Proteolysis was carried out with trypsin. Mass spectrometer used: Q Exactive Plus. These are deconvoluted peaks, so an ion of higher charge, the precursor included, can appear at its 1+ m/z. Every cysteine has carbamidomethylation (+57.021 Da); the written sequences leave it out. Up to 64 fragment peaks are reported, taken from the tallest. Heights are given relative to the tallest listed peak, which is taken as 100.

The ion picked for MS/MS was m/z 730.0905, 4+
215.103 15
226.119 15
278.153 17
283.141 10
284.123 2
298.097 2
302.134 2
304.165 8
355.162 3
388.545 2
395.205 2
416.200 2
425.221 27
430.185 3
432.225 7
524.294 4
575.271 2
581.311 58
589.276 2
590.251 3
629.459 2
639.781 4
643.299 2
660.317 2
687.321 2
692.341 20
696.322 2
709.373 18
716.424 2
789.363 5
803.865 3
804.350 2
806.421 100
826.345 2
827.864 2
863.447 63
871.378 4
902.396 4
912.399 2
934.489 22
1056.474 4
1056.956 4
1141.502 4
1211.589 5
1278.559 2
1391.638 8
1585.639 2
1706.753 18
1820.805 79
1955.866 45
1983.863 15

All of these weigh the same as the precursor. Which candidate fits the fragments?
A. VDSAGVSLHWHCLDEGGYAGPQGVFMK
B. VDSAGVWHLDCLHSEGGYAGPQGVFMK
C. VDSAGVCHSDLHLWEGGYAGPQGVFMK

C, peptide VDSAGVCHSDLHLWEGGYAGPQGVFMK.

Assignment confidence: 0.99
Assigned peaks: 215.103 (b2); 226.119 (int. PQ); 278.153 (y2); 283.141 (int. GPQ); 284.123 (b3-H2O); 298.097 (int. CH); 302.134 (b3); 304.165 (int. GVF); 355.162 (b4-H2O); 395.205 (y7-NH3++); 425.221 (y3); 432.225 (y8++); 524.294 (y4); 581.311 (y5); 639.781 (b12++); 660.317 (int. PQGVFM); 687.321 (b13-H2O++); 692.341 (y6-NH3); 696.322 (b13++); 709.373 (y6); 789.363 (b14++); 806.421 (y7); 826.345 (b8); 863.447 (y8); 934.489 (y9); 1056.474 (b20++); 1141.502 (b11); 1211.589 (y12); 1278.559 (b12); 1391.638 (b13); 1706.753 (b15); 1820.805 (b17); 1955.866 (a18); 1983.863 (b18)